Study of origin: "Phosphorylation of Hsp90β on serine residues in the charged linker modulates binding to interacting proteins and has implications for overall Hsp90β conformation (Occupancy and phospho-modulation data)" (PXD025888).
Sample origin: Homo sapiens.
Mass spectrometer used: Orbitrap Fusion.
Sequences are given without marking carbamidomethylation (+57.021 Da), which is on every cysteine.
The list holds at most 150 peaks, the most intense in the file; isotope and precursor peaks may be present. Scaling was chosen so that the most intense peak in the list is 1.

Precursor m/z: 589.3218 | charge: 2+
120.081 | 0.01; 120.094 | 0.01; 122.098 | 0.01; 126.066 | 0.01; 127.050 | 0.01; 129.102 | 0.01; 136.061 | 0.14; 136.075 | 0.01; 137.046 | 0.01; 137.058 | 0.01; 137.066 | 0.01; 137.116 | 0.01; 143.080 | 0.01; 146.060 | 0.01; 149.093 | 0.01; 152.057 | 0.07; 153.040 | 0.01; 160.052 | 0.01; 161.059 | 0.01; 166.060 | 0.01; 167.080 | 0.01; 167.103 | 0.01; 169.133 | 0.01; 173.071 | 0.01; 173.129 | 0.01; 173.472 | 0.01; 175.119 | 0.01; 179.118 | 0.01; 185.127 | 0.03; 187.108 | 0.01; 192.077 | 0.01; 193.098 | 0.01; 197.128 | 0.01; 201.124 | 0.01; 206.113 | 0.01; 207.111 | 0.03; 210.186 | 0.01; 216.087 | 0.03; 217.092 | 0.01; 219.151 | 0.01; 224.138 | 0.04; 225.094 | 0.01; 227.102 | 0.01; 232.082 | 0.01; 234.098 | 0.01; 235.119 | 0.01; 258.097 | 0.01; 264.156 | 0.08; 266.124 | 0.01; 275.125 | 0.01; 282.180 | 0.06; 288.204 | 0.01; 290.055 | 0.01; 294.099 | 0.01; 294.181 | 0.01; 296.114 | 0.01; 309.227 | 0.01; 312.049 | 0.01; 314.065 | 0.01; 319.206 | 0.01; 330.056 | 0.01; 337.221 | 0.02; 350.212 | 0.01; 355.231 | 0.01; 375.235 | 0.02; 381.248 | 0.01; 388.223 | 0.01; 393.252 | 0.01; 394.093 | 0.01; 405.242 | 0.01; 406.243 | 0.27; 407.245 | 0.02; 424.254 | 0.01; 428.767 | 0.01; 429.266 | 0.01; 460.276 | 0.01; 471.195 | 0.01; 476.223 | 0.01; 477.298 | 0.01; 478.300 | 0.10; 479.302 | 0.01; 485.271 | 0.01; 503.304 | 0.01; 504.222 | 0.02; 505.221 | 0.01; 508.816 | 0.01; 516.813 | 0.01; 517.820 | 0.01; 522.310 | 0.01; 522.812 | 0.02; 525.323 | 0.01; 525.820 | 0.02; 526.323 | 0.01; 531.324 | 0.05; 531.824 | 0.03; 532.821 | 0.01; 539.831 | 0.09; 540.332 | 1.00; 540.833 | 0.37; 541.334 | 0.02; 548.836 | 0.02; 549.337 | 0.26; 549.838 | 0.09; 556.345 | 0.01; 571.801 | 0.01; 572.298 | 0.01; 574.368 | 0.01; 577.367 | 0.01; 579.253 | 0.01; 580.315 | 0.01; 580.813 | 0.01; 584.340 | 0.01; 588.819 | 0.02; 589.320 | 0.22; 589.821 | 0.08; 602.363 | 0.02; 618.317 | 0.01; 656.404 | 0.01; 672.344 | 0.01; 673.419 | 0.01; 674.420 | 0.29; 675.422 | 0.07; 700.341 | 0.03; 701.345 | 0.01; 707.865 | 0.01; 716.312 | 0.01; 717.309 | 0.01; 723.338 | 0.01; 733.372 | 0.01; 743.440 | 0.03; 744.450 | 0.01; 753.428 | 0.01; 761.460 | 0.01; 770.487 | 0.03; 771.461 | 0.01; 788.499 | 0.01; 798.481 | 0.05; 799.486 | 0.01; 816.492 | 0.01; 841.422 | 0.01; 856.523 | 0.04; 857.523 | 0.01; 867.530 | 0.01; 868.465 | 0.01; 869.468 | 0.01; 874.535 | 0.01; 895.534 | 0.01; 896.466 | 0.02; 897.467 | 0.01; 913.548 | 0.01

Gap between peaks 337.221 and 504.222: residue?
The match is serine (S) with phosphorylation: gap 167.001, residue mass 166.998.

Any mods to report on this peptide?
Reportable modification: yes; a heavy SILAC label on R2, phosphorylation on S4 and a heavy SILAC label on R10.

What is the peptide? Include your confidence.
GR(+10.01)LS(+79.97)PVPVPR(+10.01)
Conf.: 99%
Could also be: none

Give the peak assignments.
185.127: y1, 282.180: y2, 381.248: y3, 478.300: y4, 577.367: y5, 674.420: y6, 841.422: y7, 224.138: b2, 337.221: b3, 504.222: b4, 700.341: b6, 896.466: b8, 743.440: y7-H3PO4, 856.523: y8-H3PO4, 428.767: y8-H3PO4++, 207.111: b2-NH3, 406.243: b4-H3PO4, 602.363: b6-H3PO4, 350.212: b7-H3PO4++, 798.481: b8-H3PO4, 895.534: b9-H3PO4, 309.227: a3, 476.223: a4, 672.344: a6, 868.465: a8, 540.332: prec-H3PO4++, 580.315: prec-H2O++, 589.320: prec++, 169.133: int PV-CO, 197.128: int PV, 294.181: int PVP, 393.252: int PVPV, 407.245: b4-H3PO4 M+1, 429.266: y8-H3PO4++ M+1, 479.302: y4 M+1, 505.221: b4 M+1, 540.833: prec-H3PO4++ M+1, 541.334: prec-H3PO4++ M+2, 580.813: prec-H2O++ M+1, 589.821: prec++ M+1, 675.422: y6 M+1, 701.345: b6 M+1, 744.450: y7-H3PO4 M+1, 799.486: b8-H3PO4 M+1, 857.523: y8-H3PO4 M+1, 869.468: a8 M+1, 897.467: b8 M+1

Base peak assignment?
The identity of the m/z 540.332 peak is prec-H3PO4++: the whole peptide after loss of phosphoric acid.